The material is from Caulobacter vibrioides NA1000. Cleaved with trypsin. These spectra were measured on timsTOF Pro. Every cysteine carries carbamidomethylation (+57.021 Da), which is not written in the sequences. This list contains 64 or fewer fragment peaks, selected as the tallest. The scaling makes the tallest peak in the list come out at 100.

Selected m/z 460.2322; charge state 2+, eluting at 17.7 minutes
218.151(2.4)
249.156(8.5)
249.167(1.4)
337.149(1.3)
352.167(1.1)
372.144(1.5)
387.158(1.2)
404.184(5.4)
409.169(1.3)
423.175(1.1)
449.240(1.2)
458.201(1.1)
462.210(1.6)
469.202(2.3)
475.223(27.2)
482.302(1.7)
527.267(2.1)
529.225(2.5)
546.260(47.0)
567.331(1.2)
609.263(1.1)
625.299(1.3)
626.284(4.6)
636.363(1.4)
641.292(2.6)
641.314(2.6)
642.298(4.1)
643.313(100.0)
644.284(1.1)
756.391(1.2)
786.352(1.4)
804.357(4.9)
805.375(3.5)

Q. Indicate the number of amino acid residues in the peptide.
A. It contains 8 residues.

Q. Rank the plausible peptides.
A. YLPAANDR
How sure: 99%

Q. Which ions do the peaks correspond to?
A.
* 404.184 = y3
* 475.223 = y4
* 546.260 = y5
* 643.313 = y6
* 756.391 = y7
* 387.158 = y3-NH3
* 458.201 = y4-NH3
* 625.299 = y6-H2O
* 626.284 = y6-NH3
* 249.156 = a2
* 469.202 = internal PAAND

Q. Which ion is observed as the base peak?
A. The peak at m/z 643.313 belongs to y6, i.e. the last 6 residues (PAANDR), charge 1+.